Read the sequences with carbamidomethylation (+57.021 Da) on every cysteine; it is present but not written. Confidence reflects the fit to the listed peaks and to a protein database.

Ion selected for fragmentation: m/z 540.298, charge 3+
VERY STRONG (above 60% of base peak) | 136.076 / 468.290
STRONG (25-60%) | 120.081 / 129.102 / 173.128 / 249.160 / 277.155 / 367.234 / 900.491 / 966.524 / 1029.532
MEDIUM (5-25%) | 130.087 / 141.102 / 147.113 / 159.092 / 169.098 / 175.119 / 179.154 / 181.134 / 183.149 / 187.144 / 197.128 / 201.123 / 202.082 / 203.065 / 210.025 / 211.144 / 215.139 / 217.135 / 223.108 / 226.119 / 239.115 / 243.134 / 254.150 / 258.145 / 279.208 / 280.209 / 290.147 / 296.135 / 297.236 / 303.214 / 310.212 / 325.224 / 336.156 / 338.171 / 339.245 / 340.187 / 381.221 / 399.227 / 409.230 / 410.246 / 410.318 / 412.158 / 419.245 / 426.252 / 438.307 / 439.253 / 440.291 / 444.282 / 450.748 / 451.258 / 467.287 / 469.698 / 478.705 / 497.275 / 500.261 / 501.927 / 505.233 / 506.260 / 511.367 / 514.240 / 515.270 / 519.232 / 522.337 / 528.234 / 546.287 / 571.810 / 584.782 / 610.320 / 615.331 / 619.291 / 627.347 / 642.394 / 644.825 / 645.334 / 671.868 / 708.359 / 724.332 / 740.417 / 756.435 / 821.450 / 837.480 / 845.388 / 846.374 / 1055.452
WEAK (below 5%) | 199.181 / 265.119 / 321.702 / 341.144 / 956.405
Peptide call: LYLSIEGSNPIEKR
Posterior probability: 0.99
Modified residues: none
Molecular formula: C72H119N19O23
Calculated mass: 1617.8726 Da
Explained intensity: 27%
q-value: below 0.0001
Source protein: Fibronectin (fn1b, A0A8C4NUH6)
Protein positions: 1029-1042
Organism: Dicentrarchus labrax
Observed mass: 1617.872 Da
Residues the ladder does not order: L1-Y2, G7-S8, P10-E12
Labelled peaks: 136.076: immonium Y, 175.119: y1, 249.160: a2, 277.155: b2, 303.214: y2, 321.702: y5^2+, 340.187: internal PIE, 450.748: y8^2+, 506.260: y9-H2O^2+, 515.270: y9^2+, 571.810: y10^2+, 615.331: y11^2+, 642.394: y5, 671.868: y12^2+, 756.435: y6, 900.491: y8, 1029.532: y9

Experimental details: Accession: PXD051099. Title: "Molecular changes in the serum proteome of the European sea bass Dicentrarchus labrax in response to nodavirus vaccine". Organism of origin: Dicentrarchus labrax. Proteins were proteolysed with trypsin. MS/MS acquired on Orbitrap Exploris 480.